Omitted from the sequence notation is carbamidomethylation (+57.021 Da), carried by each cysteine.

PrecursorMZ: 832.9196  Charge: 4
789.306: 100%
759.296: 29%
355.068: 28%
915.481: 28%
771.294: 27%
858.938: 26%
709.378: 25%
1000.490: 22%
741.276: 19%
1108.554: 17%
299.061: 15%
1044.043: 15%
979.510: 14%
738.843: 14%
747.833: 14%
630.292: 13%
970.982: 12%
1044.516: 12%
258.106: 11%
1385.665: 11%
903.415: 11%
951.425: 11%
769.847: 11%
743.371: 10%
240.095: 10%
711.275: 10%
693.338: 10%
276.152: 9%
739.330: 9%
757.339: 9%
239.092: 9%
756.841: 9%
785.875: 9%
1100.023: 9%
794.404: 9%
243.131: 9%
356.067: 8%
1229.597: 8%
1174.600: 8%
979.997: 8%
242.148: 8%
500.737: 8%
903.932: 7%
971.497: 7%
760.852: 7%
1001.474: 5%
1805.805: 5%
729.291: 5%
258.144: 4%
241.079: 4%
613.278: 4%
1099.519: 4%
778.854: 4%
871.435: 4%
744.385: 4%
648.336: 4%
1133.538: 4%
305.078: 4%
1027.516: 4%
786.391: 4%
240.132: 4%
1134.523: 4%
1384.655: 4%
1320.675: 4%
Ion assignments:
y(2) +EK	276.152
y(14)++	858.938
y(15)++ +L	915.481
y(16)++ +Q	979.510
y(17)++ +E	1044.043
y(18)++ +E	1108.554
y(20)++ +EL	1229.597
b(5)	630.292
b(7) +IQ	871.435
b(8) +E	1000.490
y(2)-H2O	258.144
y(16)-NH3++	970.982
y(18)-NH3++	1100.023
b(5)-NH3	613.278
b(18)-H2O++	1099.519
Leading candidate: KMQQNIQELEEQLEEEESARQKLQLEK - fairly confident, 90%
Error: -3.7 ppm; Bonds covered: 9 of 26; From protein: Myosin-9 (MYH9, P35579); Taxon: Homo sapiens

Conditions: The biological source of the sample is Homo sapiens. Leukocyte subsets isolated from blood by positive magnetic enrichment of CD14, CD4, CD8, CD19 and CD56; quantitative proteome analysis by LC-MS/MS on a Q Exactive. Sample details: clinical group: rheumatoid arthritis; material: CD4+ T cells; treatment: tocilizumab; time: 4 months; method: LC-MS/MS Q Exactive. Digestion protease: trypsin. These are HCD spectra.